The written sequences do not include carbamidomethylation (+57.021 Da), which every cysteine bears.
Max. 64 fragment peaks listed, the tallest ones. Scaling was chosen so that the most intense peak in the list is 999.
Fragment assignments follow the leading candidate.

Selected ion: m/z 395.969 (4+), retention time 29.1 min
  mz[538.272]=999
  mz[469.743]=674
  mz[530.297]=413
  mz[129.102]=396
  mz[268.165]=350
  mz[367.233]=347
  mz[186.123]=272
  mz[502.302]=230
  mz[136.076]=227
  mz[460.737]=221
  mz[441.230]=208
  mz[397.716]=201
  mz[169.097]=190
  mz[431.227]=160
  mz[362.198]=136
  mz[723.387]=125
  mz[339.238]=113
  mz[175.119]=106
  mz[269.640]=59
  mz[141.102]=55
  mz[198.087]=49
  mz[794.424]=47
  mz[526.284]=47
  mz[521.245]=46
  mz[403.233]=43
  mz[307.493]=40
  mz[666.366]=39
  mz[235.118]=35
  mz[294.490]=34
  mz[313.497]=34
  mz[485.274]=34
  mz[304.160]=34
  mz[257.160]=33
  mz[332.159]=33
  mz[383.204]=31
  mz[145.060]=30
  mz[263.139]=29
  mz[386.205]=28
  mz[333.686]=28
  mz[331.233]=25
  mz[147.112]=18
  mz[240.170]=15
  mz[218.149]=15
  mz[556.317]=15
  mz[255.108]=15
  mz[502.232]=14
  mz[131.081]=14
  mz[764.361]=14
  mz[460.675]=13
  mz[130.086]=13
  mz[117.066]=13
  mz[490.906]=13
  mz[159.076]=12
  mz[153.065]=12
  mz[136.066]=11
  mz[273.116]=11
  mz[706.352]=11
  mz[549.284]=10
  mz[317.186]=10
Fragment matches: 175.119 is y1, 304.160 is y2, 538.272 is y4, 269.640 is y4++, 666.366 is y5, 333.686 is y5++, 723.387 is y6, 362.198 is y6++, 794.424 is y7, 397.716 is y7++, 441.230 is y8++, 294.490 is y8+++, 469.743 is y9++, 313.497 is y9+++, 526.284 is y10++, 169.097 is b2, 268.165 is b3, 367.233 is b4, 530.297 is b5, 521.245 is y4-NH3, 460.737 is y9-H2O++, 141.102 is a2, 240.170 is a3, 339.238 is a4, 502.302 is a5, 117.066 is int(GS-CO), 131.081 is int(SA-CO), 145.060 is int(GS), 159.076 is int(SA), 186.123 is int(GK), 235.118 is int(PH), 257.160 is int(AGK), 263.139 is int(VY), 273.116 is int(GSAG), 136.076 is immonium Y
Best hit: PAVVYIGSAGKPHER
ID confidence: 0.99
Other contenders: none
Modified residues: none
Formula: C71H113N21O20
Bond coverage: 12 of 14
From protein: Probable ATP-dependent RNA helicase DDX23 (DDX23, Q9BUQ8)
Protein positions: 624-638
Precursor neutral mass: 1579.847 Da
Order taken from the database: P1-A2, P12-H13

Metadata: Organism: Homo sapiens. Proteins were digested with trypsin. Fragmented by HCD.